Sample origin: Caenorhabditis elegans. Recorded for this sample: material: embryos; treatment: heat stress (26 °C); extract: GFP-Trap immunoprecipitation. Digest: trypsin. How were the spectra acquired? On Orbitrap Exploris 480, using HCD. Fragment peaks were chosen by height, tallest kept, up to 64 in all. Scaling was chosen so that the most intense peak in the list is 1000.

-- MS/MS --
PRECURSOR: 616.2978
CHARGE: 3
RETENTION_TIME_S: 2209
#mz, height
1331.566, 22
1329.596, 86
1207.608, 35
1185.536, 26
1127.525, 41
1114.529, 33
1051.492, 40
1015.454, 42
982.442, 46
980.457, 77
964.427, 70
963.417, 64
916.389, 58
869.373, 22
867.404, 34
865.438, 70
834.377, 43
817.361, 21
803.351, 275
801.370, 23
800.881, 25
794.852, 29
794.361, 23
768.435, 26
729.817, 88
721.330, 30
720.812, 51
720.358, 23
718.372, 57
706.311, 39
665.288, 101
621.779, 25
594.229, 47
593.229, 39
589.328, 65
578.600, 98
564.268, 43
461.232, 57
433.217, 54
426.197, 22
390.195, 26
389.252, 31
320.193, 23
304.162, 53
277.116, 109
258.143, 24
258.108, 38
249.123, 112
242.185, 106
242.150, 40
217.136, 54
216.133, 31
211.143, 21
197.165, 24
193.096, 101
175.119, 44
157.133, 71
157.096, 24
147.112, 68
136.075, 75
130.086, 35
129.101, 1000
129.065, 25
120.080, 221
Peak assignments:
ion	m/z
y1-H2O	129.101
y13++	803.351
imm F	120.080
FE-CO internal	249.123
FE internal	277.116
b2	242.185
y11++	665.288
y14+++	578.600
y12++	729.817
y11	1329.596
y8	980.457
b8-H2O	964.427
y7	865.438
y1	147.112
y5	589.328
y8-NH3	963.417
y4	461.232
y6	718.372
y7++	433.217
y12-H2O++	720.812
b8	982.442
y9++	564.268
y9	1127.525
y1-NH3	130.086
y14++	867.404
b3	389.252
y13-NH3++	794.852
y3	390.195
y10++	621.779
y2-H2O	258.143
y13-H2O++	794.361
b6	720.358
Peptide matches:
  LKFESDFDFEKANEK	0.99
Mods: none
Chemical formula: C84H123N19O28
Mass error: -3.7 ppm
Intensity explained: 73%
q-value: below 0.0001
Organism: Caenorhabditis elegans
Neutral mass: 1845.872 Da
Residues whose order the peaks leave open: N13-E14